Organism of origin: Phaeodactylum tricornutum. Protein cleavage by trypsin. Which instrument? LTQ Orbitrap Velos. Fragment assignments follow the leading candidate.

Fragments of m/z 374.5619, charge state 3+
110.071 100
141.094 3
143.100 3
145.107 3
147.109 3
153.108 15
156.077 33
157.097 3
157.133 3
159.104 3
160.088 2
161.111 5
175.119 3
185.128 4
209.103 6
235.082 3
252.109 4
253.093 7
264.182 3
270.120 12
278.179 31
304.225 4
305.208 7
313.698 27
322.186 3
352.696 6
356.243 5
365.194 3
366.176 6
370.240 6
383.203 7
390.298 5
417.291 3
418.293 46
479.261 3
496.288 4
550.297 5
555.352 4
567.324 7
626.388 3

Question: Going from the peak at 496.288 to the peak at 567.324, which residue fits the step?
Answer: For a gap of 71.036, the match is alanine (A), with residue mass 71.037.

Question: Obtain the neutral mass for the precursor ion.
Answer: It comes to 1120.664 Da, via (m/z − 1.00728) × 3.

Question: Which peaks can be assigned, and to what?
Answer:
mz,ion
110.071,imm. H
156.077,y1
157.133,int. AI-CO
185.128,int. AI
209.103,int. HA
252.109,y2-H2O
253.093,y2-NH3
270.120,y2
278.179,b2^2
313.698,b3^2
322.186,int. HAI
352.696,y6^2
365.194,y3-H2O
366.176,y3-NH3
370.240,b4^2
383.203,y3
390.298,a1
418.293,b1
479.261,y4-NH3
496.288,y4
550.297,y5-NH3
555.352,b2
567.324,y5
626.388,b3

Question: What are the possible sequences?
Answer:
1) (+304.21)-LHAILNH [confident, 99%]